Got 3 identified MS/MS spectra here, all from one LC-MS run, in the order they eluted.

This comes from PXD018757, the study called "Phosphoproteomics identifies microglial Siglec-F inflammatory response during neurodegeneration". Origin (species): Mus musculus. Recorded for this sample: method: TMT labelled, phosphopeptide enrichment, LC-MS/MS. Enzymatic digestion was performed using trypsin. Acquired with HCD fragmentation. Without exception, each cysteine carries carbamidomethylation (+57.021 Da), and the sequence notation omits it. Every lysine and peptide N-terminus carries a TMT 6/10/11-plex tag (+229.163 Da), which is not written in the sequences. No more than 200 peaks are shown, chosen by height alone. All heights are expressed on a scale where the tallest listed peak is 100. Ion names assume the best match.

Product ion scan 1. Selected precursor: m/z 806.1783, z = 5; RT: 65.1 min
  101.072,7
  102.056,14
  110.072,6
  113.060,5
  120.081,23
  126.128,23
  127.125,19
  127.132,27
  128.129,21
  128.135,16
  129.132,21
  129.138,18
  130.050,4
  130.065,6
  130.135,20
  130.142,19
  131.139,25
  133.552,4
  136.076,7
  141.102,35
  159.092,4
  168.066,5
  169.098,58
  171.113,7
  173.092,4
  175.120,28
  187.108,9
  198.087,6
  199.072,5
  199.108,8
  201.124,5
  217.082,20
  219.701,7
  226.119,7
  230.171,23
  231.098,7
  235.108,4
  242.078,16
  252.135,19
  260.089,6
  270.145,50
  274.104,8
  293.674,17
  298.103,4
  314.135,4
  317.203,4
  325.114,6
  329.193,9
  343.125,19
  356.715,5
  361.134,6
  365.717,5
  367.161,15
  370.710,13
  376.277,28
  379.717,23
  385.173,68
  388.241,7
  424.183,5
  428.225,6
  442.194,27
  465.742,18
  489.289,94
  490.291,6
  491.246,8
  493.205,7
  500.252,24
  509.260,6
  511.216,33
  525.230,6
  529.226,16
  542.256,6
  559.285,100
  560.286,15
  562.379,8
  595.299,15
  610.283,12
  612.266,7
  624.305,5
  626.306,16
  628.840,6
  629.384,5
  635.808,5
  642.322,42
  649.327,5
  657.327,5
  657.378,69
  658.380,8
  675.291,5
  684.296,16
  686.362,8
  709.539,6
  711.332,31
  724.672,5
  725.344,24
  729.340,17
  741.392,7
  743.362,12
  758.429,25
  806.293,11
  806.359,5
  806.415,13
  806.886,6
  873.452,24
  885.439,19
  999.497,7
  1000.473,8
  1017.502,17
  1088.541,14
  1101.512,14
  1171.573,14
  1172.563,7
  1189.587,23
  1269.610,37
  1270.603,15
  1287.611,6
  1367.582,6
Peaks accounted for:
175.120 → y1 +R
559.285 → y5
1367.582 → y13
684.296 → y13^2+
317.203 → b1 +S
388.241 → b2 +A
489.289 → b3 +T
657.378 → b5 +PA
758.429 → b6 +T
873.452 → b7 +D
1017.502 → b9 +GS
1088.541 → b10 +A
1189.587 → b11 +T
542.256 → y5-NH3
642.322 → y6-H3PO4
741.392 → y7-H3PO4
885.439 → y9-H3PO4
1000.473 → y10-H3PO4
1101.512 → y11-H3PO4
1269.610 → y13-H3PO4
675.291 → y13-H2O^2+
999.497 → b9-H2O
1171.573 → b11-H2O
629.384 → a5
242.078 → internal-DGS-H2O
252.135 → internal-ATP-H2O
260.089 → internal-DGS
270.145 → internal-ATP
274.104 → internal-TDG
361.134 → internal-TDGS
385.173 → internal-PATD
442.194 → internal-PATDG
529.226 → internal-PATDGS
230.171 → intact tag
126.128 → tag reporter
127.125 → tag reporter
127.132 → tag reporter
128.129 → tag reporter
128.135 → tag reporter
129.132 → tag reporter
129.138 → tag reporter
130.135 → tag reporter
130.142 → tag reporter
131.139 → tag reporter
490.291 → b3 iso1
560.286 → y5 iso1
658.380 → b5 iso1
1270.603 → y13-H3PO4 iso1
Possible sequences:
1. SATPATDGSATPATDGSVTPATDGSITPATDGSVT[Phospho]PATDR, 90%
PTMs: phosphorylation on T35
Calculated monoisotopic mass: 4025.8429 Da
Measured neutral mass: 4025.855 Da
Stretches of unproven order: P4-A5, G8-S9, P12-T27, P28-T35, P36-D39

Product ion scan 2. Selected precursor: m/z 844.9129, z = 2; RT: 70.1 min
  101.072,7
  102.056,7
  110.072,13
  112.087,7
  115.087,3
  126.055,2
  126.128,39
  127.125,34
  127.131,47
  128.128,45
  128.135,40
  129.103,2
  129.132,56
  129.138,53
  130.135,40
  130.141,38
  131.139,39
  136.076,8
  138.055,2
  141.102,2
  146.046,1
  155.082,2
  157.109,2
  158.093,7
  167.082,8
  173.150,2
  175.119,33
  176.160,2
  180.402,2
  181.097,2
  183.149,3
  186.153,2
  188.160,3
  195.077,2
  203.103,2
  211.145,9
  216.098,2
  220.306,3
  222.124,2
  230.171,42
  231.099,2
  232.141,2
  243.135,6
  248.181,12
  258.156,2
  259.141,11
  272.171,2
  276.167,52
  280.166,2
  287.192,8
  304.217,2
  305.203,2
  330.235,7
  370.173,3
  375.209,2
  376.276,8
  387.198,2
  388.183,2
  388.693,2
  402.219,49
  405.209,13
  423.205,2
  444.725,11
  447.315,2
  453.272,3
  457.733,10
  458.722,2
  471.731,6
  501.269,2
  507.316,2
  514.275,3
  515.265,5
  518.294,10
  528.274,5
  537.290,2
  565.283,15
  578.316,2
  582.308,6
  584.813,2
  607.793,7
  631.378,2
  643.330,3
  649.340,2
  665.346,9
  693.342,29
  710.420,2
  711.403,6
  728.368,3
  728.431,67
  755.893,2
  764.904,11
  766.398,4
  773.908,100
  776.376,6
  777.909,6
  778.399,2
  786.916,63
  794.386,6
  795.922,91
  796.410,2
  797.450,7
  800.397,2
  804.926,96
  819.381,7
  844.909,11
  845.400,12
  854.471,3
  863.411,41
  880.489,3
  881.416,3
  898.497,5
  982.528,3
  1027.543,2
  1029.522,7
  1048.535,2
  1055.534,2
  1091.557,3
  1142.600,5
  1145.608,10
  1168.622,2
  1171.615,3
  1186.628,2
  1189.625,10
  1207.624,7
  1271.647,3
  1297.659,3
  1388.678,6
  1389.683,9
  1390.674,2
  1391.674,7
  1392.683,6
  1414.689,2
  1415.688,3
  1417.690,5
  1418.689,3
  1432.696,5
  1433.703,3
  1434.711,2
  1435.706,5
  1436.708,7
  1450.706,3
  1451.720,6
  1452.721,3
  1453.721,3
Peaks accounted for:
175.119 → y1 +R
276.167 → y2 +T
405.209 → y3 +E
518.294 → y4 +L
631.378 → y5 +L
728.431 → y6 +P
287.192 → b1 +G
402.219 → b2 +D
565.283 → b3 +Y
693.342 → b4 +Q
794.386 → b5 +T
157.109 → y1-H2O
158.093 → y1-NH3
258.156 → y2-H2O
259.141 → y2-NH3
387.198 → y3-H2O
388.183 → y3-NH3
501.269 → y4-NH3
710.420 → y6-H2O
711.403 → y6-NH3
797.450 → y7-H3PO4
898.497 → y8-H3PO4
1189.625 → y10-H3PO4
776.376 → b5-H2O
863.411 → b6-H3PO4
1186.628 → b9-H3PO4
537.290 → a3
665.346 → a4
766.398 → a5
795.922 → precursor-H3PO4^2+
844.909 → precursor^2+
183.149 → internal-PL-CO
203.103 → internal-ET-CO
211.145 → internal-PL
231.099 → internal-ET
243.135 → internal-LE
453.272 → internal-PLLE
101.072 → Imm-Q
102.056 → Imm-E
112.087 → Imm-R-NH3
136.076 → Imm-Y
230.171 → intact tag
126.128 → tag reporter
127.125 → tag reporter
127.131 → tag reporter
128.128 → tag reporter
128.135 → tag reporter
129.132 → tag reporter
129.138 → tag reporter
130.135 → tag reporter
130.141 → tag reporter
131.139 → tag reporter
Possible sequences:
1. GDYQTS[Phospho]PLLETR, 99%
PTMs: phosphorylation on S6
Calculated monoisotopic mass: 1687.8021 Da
Measured neutral mass: 1687.811 Da
Stretches of unproven order: none

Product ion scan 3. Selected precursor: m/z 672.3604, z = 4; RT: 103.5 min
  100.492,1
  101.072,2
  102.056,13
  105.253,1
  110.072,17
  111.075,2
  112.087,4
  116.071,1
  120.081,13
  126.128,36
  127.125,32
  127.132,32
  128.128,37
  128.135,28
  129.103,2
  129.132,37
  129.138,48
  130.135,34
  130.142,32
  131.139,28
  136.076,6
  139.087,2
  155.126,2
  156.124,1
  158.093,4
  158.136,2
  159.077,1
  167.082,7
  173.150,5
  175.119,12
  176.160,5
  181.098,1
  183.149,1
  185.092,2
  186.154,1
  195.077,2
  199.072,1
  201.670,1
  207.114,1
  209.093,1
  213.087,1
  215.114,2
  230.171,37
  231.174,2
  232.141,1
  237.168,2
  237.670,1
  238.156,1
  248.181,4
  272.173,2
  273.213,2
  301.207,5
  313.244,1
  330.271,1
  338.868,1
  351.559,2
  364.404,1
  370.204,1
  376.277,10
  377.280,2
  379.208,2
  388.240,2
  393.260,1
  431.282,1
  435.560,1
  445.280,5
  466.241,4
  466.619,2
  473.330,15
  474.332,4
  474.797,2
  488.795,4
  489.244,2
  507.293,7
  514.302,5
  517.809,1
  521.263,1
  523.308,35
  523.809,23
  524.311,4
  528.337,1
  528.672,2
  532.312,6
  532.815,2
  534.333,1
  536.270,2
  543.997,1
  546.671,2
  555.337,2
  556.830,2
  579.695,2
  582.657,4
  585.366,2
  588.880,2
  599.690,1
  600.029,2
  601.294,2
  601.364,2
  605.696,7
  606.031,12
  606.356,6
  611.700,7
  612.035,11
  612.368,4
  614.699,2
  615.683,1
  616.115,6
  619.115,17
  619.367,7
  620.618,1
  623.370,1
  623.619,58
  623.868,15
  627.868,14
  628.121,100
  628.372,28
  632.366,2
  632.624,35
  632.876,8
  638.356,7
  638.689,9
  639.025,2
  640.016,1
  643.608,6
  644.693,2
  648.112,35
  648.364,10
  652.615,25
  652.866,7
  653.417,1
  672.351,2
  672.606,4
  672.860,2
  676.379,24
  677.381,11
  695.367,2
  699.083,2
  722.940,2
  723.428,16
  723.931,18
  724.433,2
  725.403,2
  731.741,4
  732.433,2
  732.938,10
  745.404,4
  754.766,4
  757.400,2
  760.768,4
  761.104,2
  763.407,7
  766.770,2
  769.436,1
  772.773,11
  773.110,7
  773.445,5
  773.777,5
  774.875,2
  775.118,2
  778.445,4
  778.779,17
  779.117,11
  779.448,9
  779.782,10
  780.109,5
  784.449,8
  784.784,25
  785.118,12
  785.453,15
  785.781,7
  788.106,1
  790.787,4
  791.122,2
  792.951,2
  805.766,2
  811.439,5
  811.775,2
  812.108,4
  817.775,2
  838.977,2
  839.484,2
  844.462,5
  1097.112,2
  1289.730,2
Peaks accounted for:
175.119 → y1 +R
232.141 → y2 +G
379.208 → y3 +F
466.241 → y4 +S
676.379 → y6 +PL
301.207 → b1 +A
388.240 → b2 +S
445.280 → b5^2+ +SGK
488.795 → b6^2+ +S
158.093 → y1-NH3
215.114 → y2-NH3
745.404 → y7-H3PO4
844.462 → y8-H3PO4
601.364 → y9-H3PO4^2+
723.428 → y11-H3PO4^2+
763.407 → y11-H2O^2+
523.308 → b7-H3PO4^2+
1289.730 → b9-H3PO4
273.213 → a1
672.351 → precursor^4+
112.087 → Imm-R-NH3
120.081 → Imm-F
230.171 → intact tag
126.128 → tag reporter
127.125 → tag reporter
127.132 → tag reporter
128.128 → tag reporter
128.135 → tag reporter
129.132 → tag reporter
129.138 → tag reporter
130.135 → tag reporter
130.142 → tag reporter
131.139 → tag reporter
231.174 → intact tag iso1
523.809 → b7-H3PO4^2+ iso1
524.311 → b7-H3PO4^2+ iso2
672.606 → precursor^4+ iso1
672.860 → precursor^4+ iso2
677.381 → y6 iso1
723.931 → y11-H3PO4^2+ iso1
724.433 → y11-H3PO4^2+ iso2
Possible sequences:
1. ASSGKSS[Phospho]PFKVS[Phospho]PLSFGR, 98%
PTMs: phosphorylation on S7 and phosphorylation on S12
Calculated monoisotopic mass: 2685.3901 Da
Measured neutral mass: 2685.412 Da
Stretches of unproven order: S3-K5, S7-S12, P13-L14